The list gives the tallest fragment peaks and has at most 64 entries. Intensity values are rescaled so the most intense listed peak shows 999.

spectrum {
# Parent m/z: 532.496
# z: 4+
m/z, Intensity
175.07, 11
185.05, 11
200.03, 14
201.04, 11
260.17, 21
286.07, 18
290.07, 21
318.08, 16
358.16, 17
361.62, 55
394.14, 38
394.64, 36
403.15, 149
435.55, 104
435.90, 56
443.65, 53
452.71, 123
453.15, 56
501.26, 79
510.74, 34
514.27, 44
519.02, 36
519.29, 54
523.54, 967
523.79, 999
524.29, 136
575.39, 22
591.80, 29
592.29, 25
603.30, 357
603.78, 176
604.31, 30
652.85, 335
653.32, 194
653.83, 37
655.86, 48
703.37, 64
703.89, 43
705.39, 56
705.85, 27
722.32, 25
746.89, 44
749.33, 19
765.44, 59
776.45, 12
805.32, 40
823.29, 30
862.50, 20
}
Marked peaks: 260.17: y2; 603.30: y10^2; 652.85: y11^2; 435.55: y11^3; 703.37: y12^2; 746.89: y13^2; 722.32: b6; 361.62: b6^2; 823.29: b7; 519.29: b9^2; 805.32: b7-18; 452.71: b8-18^2
Ranked matches:
#1 M[Oxidation]RESDSTVDNESQRSELK (90%)
Formula: C82H139N27O37S; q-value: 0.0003; Protein match: RNA polymerase sigma factor RpoD (rpoD, A0A1E7YWU9); Species: Acidithiobacillus caldus; Observed mass: 2125.955 Da; Residues whose order the peaks leave open: M1-D5, N10-E16, L17-K18

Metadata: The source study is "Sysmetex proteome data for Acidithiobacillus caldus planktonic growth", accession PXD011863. The biological material was derived from Acidithiobacillus caldus. Sample details: material: planktonic cells. The digestion used trypsin. Instrument: LTQ Orbitrap Elite. MS2 resolution: low (0.5 m/z tolerance).